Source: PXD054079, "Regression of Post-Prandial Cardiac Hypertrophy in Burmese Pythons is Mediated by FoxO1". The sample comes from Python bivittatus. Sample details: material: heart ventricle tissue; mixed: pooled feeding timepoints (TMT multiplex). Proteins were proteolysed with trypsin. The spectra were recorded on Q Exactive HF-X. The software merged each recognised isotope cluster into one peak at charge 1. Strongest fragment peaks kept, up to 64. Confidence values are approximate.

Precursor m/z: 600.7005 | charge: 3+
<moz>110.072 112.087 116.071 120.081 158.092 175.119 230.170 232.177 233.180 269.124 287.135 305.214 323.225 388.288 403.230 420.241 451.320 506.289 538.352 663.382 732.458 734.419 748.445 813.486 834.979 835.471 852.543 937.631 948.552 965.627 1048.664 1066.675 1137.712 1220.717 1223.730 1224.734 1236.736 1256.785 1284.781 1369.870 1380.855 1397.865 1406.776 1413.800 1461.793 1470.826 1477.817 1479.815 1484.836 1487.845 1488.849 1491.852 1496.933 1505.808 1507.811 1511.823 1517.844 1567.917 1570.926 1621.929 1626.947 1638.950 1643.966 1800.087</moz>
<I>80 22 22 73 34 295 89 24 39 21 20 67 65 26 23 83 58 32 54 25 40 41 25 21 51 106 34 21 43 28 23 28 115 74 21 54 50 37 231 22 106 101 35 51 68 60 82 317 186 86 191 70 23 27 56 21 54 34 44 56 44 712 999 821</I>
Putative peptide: (+304.21)-DK(+304.21)ITAFIVER (confidence 99%)
Modified residues: a TMTpro tag on the N-terminus and a TMTpro tag on K2; Theoretical neutral mass: 1799.0802 Da; Matched intensity: 38%; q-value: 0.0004; Measured neutral mass: 1799.080 Da; Stretches of unproven order: none
Ion assignments: 175.119 [y(1)], 403.230 [y(3)], 663.382 [y(5)], 734.419 [y(6)], 835.471 [y(7)], 948.552 [y(8)], 1380.855 [y(9)], 420.241 [b(1)], 852.543 [b(2)], 965.627 [b(3)], 1066.675 [b(4)], 1137.712 [b(5)], 1284.781 [b(6)], 1397.865 [b(7)], 1496.933 [b(8)], 813.486 [b(9)(2+)], 158.092 [y(1)-17], 287.135 [y(2)-17], 1048.664 [b(4)-18], 937.631 [a(3)], 1256.785 [a(6)], 1369.870 [a(7)], 1800.087 [precursor], 112.087 [imm(R-17)], 120.081 [imm(F)], 305.214 [whole tag]